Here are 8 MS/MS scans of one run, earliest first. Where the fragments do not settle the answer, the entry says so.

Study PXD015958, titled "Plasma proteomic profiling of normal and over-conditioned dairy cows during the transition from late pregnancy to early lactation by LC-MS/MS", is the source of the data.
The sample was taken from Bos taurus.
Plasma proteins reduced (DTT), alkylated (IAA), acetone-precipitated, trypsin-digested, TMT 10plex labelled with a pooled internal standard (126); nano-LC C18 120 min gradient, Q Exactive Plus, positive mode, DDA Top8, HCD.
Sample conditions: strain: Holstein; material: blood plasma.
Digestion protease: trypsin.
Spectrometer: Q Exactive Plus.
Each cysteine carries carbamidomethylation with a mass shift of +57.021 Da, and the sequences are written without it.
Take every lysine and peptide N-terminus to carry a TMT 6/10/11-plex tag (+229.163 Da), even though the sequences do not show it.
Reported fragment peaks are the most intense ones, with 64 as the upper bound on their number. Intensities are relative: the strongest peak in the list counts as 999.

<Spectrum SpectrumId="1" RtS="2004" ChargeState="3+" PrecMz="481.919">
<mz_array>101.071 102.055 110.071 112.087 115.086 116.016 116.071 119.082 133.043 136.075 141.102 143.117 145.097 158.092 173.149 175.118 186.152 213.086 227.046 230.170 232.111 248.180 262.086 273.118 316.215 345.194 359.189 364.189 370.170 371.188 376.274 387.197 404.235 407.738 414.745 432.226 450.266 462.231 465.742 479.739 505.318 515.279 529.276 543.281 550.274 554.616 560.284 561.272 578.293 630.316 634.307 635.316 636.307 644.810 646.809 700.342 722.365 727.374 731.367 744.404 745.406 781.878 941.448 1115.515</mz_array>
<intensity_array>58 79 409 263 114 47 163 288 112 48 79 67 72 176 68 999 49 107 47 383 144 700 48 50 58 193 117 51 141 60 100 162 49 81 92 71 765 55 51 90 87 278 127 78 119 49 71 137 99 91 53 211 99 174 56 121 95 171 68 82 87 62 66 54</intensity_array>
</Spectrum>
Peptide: DSERPSGVPDR - 0.75
Marked peaks: 102.055: imm E, 112.087: imm R-NH3, 158.092: y1-NH3, 175.118: y1, 230.170: intact tag, 273.118: y2-NH3, 345.194: b1, 359.189: b4++, 364.189: y7++, 370.170: y3-NH3, 387.197: y3, 404.235: a2, 432.226: b2, 479.739: b7++, 529.276: b8++, 543.281: y5, 550.274: y10++, 561.272: b3, 630.316: y6, 635.316: b10++, 700.342: b4-NH3, 722.365: prec++, 727.374: y7, 941.448: b7-NH3

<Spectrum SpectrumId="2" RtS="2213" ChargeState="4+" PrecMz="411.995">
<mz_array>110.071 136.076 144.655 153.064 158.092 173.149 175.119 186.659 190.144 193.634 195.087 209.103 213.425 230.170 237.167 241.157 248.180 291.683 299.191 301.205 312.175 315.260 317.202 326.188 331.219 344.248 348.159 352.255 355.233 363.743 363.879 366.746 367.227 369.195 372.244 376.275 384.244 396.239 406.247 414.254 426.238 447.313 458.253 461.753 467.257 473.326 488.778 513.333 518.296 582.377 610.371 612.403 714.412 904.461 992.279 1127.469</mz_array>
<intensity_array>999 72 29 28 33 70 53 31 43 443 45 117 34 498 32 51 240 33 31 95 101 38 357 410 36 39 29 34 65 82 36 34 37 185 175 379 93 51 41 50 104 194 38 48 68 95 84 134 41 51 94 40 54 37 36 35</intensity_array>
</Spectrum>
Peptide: SPPVIAH(ox)GQHK - 0.35
Marked peaks: 110.071: imm H, 230.170: intact tag, 317.202: b1, 376.275: y1, 396.239: b2-H2O, 414.254: b2, 426.238: y5++, 461.753: y6++, 513.333: y2, 518.296: y7++, 582.377: a4, 610.371: b4

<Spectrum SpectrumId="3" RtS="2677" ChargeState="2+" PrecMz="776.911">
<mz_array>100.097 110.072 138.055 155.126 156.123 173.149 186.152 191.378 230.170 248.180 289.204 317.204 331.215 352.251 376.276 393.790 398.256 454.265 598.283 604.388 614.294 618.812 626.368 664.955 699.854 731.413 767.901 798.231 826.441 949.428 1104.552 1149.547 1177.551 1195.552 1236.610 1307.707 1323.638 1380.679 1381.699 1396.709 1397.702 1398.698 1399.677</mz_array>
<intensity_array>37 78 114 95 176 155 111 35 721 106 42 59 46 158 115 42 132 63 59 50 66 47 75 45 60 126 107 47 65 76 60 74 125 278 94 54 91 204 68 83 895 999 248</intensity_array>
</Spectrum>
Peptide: SHCIAEVEK + a sodium ion in place of a proton (+21.982 Da) (site open) - 0.65
Marked peaks: 110.072: imm H, 230.170: intact tag, 289.204: a1, 317.204: b1, 376.276: y1, 454.265: b2, 604.388: y3, 614.294: b3, 618.812: y8++, 767.901: prec-H2O++, 826.441: y5, 949.428: b6, 1177.551: b8, 1236.610: y8

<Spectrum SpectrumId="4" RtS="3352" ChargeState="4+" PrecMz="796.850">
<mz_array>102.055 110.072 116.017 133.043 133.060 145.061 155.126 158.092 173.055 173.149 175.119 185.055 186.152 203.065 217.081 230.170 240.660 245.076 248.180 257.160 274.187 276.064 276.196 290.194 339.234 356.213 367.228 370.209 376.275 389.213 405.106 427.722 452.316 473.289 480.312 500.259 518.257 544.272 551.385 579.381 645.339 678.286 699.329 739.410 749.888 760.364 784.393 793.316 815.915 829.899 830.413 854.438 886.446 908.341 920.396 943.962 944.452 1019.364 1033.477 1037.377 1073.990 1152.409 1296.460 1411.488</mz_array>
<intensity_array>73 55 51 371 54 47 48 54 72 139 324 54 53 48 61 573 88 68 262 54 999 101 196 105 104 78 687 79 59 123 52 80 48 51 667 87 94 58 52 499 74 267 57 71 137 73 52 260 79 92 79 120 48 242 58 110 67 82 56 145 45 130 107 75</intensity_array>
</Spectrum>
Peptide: HLVCN(deam)GDKDCLDGSDEDDCEDVR as its M+2 isotope - 0.90
Protein's organism: Bos taurus
Marked peaks: 102.055: imm E, 110.072: imm H, 133.043: imm C(cam), 145.061: internal GS, 158.092: y1-NH3, 173.055: internal N(deam)G, 175.119: y1, 185.055: internal SD-H2O, 203.065: internal SD, 217.081: internal DE-CO, 230.170: intact tag, 240.660: b2++, 245.076: internal DE, 257.160: y2-NH3, 274.187: y2, 276.064: internal CN(deam), 290.194: b3++, 339.234: a1, 367.228: b1, 370.209: b4++, 389.213: y3, 405.106: internal DCE, 427.722: b5++, 452.316: a2, 473.289: internal DK, 480.312: b2, 500.259: b9+++, 518.257: y4, 551.385: a3, 579.381: b3, 645.339: internal N(deam)GDK, 678.286: y5, 739.410: b4, 749.888: b9++, 793.316: y6, 829.899: b10++, 854.438: b5, 886.446: b11++, 908.341: y7, 943.962: b12++, 1019.364: y8-H2O, 1037.377: y8, 1152.409: y9, 1296.460: y11, 1411.488: y12

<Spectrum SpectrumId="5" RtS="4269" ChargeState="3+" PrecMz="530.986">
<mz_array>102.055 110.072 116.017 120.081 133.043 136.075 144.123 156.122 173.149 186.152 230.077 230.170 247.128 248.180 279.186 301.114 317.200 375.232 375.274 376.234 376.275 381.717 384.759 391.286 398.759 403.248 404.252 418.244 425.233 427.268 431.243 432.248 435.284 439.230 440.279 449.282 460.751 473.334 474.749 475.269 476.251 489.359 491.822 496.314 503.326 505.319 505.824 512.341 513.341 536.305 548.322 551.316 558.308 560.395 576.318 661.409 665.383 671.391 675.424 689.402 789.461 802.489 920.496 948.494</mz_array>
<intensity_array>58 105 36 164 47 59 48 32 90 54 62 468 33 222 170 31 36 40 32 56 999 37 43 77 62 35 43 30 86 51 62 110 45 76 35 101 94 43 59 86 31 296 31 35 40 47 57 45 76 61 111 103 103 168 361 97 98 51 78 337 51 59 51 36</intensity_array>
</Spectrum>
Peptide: STGTLLNN(deam)AIK - 0.95
Protein's organism: Bos taurus
Marked peaks: 230.077: internal NN(deam), 230.170: intact tag, 301.114: internal NN(deam)A, 317.200: b1, 376.275: y1, 418.244: b2, 475.269: b3, 489.359: y2, 548.322: a4, 558.308: b4-H2O, 560.395: y3, 576.318: b4, 661.409: a5, 671.391: b5-H2O, 675.424: y4, 689.402: b5, 789.461: y5, 802.489: b6

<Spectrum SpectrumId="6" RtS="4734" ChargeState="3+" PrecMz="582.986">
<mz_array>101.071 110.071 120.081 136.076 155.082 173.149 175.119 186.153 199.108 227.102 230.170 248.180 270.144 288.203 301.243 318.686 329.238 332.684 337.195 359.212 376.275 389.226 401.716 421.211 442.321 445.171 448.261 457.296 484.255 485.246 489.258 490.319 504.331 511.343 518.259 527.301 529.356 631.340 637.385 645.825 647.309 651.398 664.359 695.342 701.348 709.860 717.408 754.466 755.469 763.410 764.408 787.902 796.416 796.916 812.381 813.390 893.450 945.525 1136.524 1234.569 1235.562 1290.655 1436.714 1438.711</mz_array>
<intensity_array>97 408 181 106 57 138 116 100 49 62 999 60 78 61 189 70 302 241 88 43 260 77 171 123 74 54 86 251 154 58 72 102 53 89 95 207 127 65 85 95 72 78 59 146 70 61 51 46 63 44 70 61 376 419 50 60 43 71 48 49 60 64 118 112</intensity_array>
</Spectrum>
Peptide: VQPYLDEFQK with a sodium ion in place of a proton (+21.982 Da); the site is not settled - 0.90
Protein's organism: Bos taurus
Marked peaks: 101.071: imm Q, 120.081: imm F, 136.076: imm Y, 230.170: intact tag, 301.243: a1, 329.238: b1, 376.275: y1, 401.716: y4++, 457.296: b2, 504.331: y2, 645.825: y8++, 651.398: y3, 701.348: y9-NH3++, 709.860: y9++, 717.408: b4, 945.525: b6, 1290.655: y8

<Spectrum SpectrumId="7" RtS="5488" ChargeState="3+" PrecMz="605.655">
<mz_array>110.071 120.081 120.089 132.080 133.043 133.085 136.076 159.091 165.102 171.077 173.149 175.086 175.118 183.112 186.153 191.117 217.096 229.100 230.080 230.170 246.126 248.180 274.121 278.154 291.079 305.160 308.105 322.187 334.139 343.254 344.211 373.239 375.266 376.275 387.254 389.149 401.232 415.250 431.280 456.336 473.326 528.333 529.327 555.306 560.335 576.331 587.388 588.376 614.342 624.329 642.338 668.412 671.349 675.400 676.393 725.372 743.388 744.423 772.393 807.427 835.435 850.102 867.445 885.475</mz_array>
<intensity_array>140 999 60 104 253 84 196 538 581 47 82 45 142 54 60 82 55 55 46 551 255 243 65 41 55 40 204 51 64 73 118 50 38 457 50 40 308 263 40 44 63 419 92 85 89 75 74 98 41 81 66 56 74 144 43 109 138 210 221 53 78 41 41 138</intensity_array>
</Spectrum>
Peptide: GNPGSTWLTSYVFR as its M+1 isotope - 0.99
Protein's organism: Bos taurus
Marked peaks: 120.081: imm F, 136.076: imm Y, 159.091: imm W, 175.118: y1, 230.170: intact tag, 305.160: y2-NH3, 322.187: y2, 373.239: a2, 401.232: b2, 555.306: b4, 614.342: a5, 624.329: b5-H2O, 642.338: b5, 671.349: y5, 725.372: b6-H2O, 743.388: b6, 772.393: y6, 885.475: y7

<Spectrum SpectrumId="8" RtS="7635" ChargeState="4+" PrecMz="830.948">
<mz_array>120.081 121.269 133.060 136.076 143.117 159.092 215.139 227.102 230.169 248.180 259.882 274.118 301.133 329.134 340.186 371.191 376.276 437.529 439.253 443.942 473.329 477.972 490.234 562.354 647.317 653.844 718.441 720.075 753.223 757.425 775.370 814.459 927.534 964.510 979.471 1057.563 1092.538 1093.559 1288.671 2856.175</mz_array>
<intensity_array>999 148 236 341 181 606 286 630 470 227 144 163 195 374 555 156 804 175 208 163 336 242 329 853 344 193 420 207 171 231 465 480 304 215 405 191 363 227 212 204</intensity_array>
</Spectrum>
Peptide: SSQN(deam)QFGILTLSWNIPELVNMGVWK - 0.80 / SSQ(deam)NQFGILTLSWNIPELVNMGVWK - 0.10
Protein's organism: Bos taurus
Marked peaks (first sequence): 120.081: imm F, 159.092: imm W, 215.139: internal LT, 227.102: internal PE, 230.169: intact tag, 274.118: internal SW, 340.186: internal IPE, 376.276: y1, 439.253: internal PELV, 562.354: y2, 647.317: b4, 718.441: y4, 775.370: b5, 979.471: b7, 1092.538: b8, 1288.671: b10-H2O